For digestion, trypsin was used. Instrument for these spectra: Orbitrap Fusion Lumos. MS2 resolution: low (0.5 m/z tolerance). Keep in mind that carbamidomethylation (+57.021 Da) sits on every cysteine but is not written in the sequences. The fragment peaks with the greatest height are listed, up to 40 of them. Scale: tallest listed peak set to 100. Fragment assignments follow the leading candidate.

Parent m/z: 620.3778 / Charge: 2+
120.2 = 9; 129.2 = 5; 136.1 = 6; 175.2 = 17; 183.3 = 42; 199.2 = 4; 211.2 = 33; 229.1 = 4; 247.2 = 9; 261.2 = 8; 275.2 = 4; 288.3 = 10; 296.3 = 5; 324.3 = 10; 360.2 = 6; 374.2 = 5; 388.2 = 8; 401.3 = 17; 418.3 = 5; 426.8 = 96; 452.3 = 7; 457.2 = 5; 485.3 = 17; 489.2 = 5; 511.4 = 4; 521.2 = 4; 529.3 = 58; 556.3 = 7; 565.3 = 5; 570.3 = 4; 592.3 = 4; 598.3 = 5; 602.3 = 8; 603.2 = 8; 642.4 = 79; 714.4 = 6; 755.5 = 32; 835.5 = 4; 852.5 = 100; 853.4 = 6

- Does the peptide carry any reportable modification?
  Yes. To report: cyclisation to pyroglutamate on the N-terminus.

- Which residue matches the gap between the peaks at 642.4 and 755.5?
  The residue mass of leucine or isoleucine (L/I) is 113.1, which matches the gap of 113.1.

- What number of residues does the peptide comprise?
  It contains 10 residues.

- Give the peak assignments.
  175.2 [y1]; 288.3 [y2]; 401.3 [y3]; 529.3 [y4]; 642.4 [y5]; 755.5 [y6]; 852.5 [y7]; 426.8 [y7^2]; 275.2 [b2]; 388.2 [b3]; 485.3 [b4]; 598.3 [b5]; 511.4 [y4-18]; 835.5 [y7-17]; 247.2 [a2]; 360.2 [a3]; 457.2 [a4]; 570.3 [a5]; 136.1 [imm(Y)]; 853.4 [y7 13C]

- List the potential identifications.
  [Gln->pyro-Glu]-QYLPLIQLLR, very high

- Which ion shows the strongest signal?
  m/z 852.5 is identified as y7, representing the last 7 residues (PLIQLLR), charge 1+.

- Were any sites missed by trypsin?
  No.

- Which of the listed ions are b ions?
  b2, b3, b4 and b5.